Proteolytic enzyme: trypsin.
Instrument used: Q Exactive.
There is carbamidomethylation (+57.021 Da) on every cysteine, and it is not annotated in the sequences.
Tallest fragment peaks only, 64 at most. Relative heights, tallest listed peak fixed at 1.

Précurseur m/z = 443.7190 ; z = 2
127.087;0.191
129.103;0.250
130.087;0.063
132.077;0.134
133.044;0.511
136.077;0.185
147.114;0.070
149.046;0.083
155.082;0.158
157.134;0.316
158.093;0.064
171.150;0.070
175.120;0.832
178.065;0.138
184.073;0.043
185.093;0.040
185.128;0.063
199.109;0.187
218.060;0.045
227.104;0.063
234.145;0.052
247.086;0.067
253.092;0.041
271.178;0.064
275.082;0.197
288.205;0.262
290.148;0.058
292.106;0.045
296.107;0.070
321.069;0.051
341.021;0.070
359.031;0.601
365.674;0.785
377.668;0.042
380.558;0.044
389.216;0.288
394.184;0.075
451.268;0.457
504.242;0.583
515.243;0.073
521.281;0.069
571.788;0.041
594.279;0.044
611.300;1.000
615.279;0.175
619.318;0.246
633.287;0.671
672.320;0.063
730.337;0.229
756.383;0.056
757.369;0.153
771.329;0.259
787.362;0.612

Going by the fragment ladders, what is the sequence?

At charge 2+, a precursor m/z of 443.7190 gives a neutral mass of 885.423 Da.

The y-ion series, read from the C-terminus, with a start of 19.018 (water plus a proton):
y1 175.120: +156.102 = R
y2 290.148: +115.028 = D
y3 389.216: +99.068 = V
y4 504.242: +115.026 = D
y5 633.287: +129.045 = E
y6 730.337: +97.050 = P
y7 787.362: +57.025 = G
Whole peptide (MH+) minus the last y ion: 99.07 = V

matched_peptide = VGPEDVDR; calculated_mass = 885.419 Da.

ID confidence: near certain, 99%
Explained peaks:
175.120,y1
365.674,y6(2+)
633.287,y5
787.362,y7
504.242,y4
389.216,y3
129.103,a2
730.337,y6
127.087,internal GP-28
199.109,internal PE-28
615.279,y5-18
155.082,internal GP
394.184,y7(2+)
158.093,y1-17
227.104,internal PE
290.148,y2